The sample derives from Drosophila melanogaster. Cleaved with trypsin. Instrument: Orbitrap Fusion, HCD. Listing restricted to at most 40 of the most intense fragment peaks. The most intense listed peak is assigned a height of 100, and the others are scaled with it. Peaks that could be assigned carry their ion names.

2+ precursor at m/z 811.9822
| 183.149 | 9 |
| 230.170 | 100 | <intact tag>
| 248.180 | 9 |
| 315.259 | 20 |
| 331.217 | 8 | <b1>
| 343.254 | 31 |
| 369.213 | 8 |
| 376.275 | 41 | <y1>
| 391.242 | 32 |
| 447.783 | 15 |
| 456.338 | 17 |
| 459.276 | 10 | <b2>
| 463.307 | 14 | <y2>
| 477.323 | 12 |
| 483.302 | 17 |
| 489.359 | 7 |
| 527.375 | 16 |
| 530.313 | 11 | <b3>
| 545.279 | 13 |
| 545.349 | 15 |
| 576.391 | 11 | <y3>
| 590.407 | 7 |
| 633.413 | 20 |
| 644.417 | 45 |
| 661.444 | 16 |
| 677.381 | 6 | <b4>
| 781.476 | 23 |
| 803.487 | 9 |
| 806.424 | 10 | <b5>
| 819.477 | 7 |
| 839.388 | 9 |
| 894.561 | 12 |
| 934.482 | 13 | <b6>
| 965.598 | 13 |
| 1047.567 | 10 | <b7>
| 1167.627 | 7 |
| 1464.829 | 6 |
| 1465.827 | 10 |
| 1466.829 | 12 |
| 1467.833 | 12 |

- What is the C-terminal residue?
  Lysine, i.e. K.

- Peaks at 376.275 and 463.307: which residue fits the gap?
  Measured gap 87.032 versus residue mass 87.032: a match to serine (S).

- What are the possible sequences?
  {"[TMT6plex]-TQAFEQLLSK[TMT6plex]": 0.99}

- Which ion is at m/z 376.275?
  For m/z 376.275, the assignment is y1: the last residue (K), charge 1+.

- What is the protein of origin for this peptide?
  Vacuolar protein sorting-associated protein 53 homolog (Vps53, Q9VQY8), residues 356 to 365.